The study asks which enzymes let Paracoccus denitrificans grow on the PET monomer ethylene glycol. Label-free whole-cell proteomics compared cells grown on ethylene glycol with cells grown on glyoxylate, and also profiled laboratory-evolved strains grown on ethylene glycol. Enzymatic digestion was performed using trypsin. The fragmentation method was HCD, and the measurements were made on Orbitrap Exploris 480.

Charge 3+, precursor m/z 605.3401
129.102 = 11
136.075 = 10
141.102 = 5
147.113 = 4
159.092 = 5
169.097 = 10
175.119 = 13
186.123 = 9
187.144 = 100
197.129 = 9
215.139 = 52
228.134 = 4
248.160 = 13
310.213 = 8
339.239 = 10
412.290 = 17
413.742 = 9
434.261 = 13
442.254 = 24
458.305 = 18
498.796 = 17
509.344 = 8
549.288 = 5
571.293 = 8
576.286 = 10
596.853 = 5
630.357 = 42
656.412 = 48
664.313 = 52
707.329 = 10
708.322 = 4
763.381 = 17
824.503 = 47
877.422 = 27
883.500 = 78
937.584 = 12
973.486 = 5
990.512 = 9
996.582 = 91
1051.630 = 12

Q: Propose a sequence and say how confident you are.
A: KGLLPFPAINVN(+0.98)DSVTK
Chance of being right: 99%

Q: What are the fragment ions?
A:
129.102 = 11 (y1-18)
136.075 = 10 (n/a)
141.102 = 5 (b3-18^2+)
147.113 = 4 (y1)
159.092 = 5 (n/a)
169.097 = 10 (b2-17)
175.119 = 13 (n/a)
186.123 = 9 (b2)
187.144 = 100 (n/a)
197.129 = 9 (n/a)
215.139 = 52 (n/a)
228.134 = 4 (n/a)
248.160 = 13 (y2)
310.213 = 8 (n/a)
339.239 = 10 (n/a)
412.290 = 17 (b4)
413.742 = 9 (n/a)
434.261 = 13 (y4)
442.254 = 24 (n/a)
458.305 = 18 (n/a)
498.796 = 17 (n/a)
509.344 = 8 (b5)
549.288 = 5 (y5)
571.293 = 8 (y11-17^2+)
576.286 = 10 (n/a)
596.853 = 5 (n/a)
630.357 = 42 (n/a)
656.412 = 48 (b6)
664.313 = 52 (y6)
707.329 = 10 (n/a)
708.322 = 4 (n/a)
763.381 = 17 (y7)
824.503 = 47 (b8)
877.422 = 27 (y8)
883.500 = 78 (n/a)
937.584 = 12 (b9)
973.486 = 5 (y9-17)
990.512 = 9 (y9)
996.582 = 91 (n/a)
1051.630 = 12 (b10)

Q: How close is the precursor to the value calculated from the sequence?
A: The calculated m/z equals 605.3401; accordingly, the error equals 0.0 ppm.

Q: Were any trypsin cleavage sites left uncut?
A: Missed sites: 1, after K1.

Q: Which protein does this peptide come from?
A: Adenosylhomocysteinase (ahcY, A1B5H5), residues 203 to 219.

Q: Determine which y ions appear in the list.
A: y1, y2, y4, y5, y6, y7, y8 and y9.